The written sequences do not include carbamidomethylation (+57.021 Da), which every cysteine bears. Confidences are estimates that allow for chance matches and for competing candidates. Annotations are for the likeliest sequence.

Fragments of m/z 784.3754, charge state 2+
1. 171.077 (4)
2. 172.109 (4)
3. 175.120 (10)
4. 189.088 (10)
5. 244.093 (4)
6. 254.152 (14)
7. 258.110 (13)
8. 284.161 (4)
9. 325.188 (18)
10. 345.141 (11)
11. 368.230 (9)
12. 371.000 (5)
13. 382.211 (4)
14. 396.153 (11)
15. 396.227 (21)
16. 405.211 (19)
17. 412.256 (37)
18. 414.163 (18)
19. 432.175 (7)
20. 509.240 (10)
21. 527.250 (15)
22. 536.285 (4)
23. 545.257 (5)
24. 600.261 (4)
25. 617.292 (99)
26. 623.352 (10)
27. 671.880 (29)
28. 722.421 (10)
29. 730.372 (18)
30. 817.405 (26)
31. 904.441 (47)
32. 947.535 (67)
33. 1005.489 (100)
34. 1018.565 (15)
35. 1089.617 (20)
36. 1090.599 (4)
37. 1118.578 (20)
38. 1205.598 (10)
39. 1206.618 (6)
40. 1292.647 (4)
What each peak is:
175.12	y1
405.21	y3
617.29	y5
730.37	y6
817.41	y7
904.44	y8
1005.49	y9
1118.58	y10
1205.60	y11
1292.65	y12
189.09	b2
600.26	y5-NH3
171.08	b2-H2O
258.11	b3-H2O
345.14	b4-H2O
432.18	b5-H2O
545.26	b6-H2O
Proposed peptides:
  STSSSITSSIPDTER, probability 0.90
Mods: none
Formula: C62H106N18O29
Error: -0.7 ppm
Matched intensity: 54%

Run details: The biological source of the sample is Homo sapiens. The peptide ions were fragmented by HCD.